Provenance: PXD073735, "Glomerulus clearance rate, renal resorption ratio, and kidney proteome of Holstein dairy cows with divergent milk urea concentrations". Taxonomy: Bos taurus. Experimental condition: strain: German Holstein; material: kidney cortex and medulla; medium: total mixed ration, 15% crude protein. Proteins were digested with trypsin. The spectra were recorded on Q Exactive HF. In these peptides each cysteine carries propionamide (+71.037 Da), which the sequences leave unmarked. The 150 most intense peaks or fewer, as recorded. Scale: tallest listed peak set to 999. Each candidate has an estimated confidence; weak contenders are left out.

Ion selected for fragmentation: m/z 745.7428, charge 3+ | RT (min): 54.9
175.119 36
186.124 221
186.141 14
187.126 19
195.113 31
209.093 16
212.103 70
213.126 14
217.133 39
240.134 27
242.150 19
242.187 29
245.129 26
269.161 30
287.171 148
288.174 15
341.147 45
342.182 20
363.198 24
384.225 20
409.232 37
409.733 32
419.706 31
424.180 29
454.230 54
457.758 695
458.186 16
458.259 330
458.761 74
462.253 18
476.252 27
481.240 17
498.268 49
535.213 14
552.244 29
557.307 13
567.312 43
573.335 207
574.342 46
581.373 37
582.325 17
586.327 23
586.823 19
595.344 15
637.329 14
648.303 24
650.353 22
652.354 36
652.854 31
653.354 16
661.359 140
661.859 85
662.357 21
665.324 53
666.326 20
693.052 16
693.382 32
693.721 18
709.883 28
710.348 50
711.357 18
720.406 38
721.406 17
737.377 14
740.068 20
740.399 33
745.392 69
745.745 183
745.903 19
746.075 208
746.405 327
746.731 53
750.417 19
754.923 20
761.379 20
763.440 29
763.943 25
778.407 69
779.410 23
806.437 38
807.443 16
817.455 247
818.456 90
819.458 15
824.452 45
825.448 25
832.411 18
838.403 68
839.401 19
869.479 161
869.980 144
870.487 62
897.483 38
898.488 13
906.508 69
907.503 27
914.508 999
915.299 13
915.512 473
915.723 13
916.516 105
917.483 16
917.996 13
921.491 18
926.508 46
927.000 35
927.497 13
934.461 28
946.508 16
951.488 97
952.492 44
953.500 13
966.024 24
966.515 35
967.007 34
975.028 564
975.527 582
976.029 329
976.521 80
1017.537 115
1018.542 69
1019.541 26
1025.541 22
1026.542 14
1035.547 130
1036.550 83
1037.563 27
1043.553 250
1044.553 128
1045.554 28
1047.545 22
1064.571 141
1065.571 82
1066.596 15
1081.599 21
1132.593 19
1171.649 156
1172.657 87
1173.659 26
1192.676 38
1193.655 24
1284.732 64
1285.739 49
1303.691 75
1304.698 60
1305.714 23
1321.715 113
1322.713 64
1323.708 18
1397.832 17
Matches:
1) TGKPNPDQLLKEPPFPLSTR (confident, 99%)
Calculated mass: 2234.2059 Da; Precursor mass error: +0.3 ppm; Neutral mass: 2234.207 Da; Order not shown by the fragments: T1-G2, P6-D7, P16-L17, S18-T19
Labelled peaks: 175.119 y1 | 186.124 int GK | 187.126 int GK iso1 | 195.113 int PP | 212.103 int PN | 217.133 int PF-CO | 242.150 int QL | 242.187 int LK | 245.129 int PF | 269.161 b3-H2O | 287.171 b3 | 288.174 b3 iso1 | 341.147 int PDQ | 342.182 int PPF | 363.198 y3 | 384.225 b4 | 409.232 y7^2+ | 409.733 y7^2+ iso1 | 419.706 b8^2+ | 424.180 int PNPD | 454.230 int PDQL | 457.758 y8^2+ | 458.259 y8^2+ iso1 | 458.761 y8^2+ iso2 | 476.252 b9^2+ | 481.240 b5-NH3 | 498.268 b5 | 552.244 int PNPDQ | 567.312 int PDQLL | 573.335 y5 | 574.342 y5 iso1 | 586.327 y10^2+ | 650.353 y17^3+ | 652.354 b12-H2O^2+ | 652.854 b12-H2O^2+ iso1 | 653.354 b12-H2O^2+ iso2 | 661.359 b12^2+ | 661.859 b12^2+ iso1 | 662.357 b12^2+ iso2 | 665.324 int PNPDQL | 666.326 int PNPDQL iso1 | 693.052 y18^3+ | 693.382 y18^3+ iso1 | 693.721 y18^3+ iso2 | 709.883 b13^2+ | 710.348 b7 | 711.357 b7 iso1 | 720.406 y6 | 721.406 y6 iso1 | 740.068 precursor-NH3^3+ | 740.399 precursor-NH3^3+ iso1 | 745.745 precursor^3+ | 746.075 precursor^3+ iso1 | 746.405 precursor^3+ iso2 | 754.923 y13-NH3^2+ | 763.440 y13^2+ | 763.943 y13^2+ iso1 | 817.455 y7 | 818.456 y7 iso1 | 819.458 y7 iso2 | 838.403 b8 | 839.401 b8 iso1 | 869.479 y15^2+ | 869.980 y15^2+ iso1 | 870.487 y15^2+ iso2 | 897.483 y8-NH3 | 898.488 y8-NH3 iso1 | 914.508 y8 | 915.512 y8 iso1 | 916.516 y8 iso2 | 926.508 y16^2+ | 934.461 b9-NH3 | 951.488 b9 | 952.492 b9 iso1 | 953.500 b9 iso2 | 966.024 y17-H2O^2+ | 966.515 y17-NH3^2+ | 975.028 y17^2+ | 975.527 y17^2+ iso1 | 976.029 y17^2+ iso2 | 1025.541 y9-H2O | 1026.542 y9-H2O iso1 | 1043.553 y9 | 1044.553 y9 iso1 | 1045.554 y9 iso2 | 1047.545 b10-NH3 | 1064.571 b10 | 1065.571 b10 iso1 | 1171.649 y10 | 1172.657 y10 iso1 | 1173.659 y10 iso2 | 1192.676 b11 | 1284.732 y11 | 1285.739 y11 iso1 | 1303.691 b12-H2O | 1304.698 b12-H2O iso1 | 1321.715 b12 | 1322.713 b12 iso1 | 1323.708 b12 iso2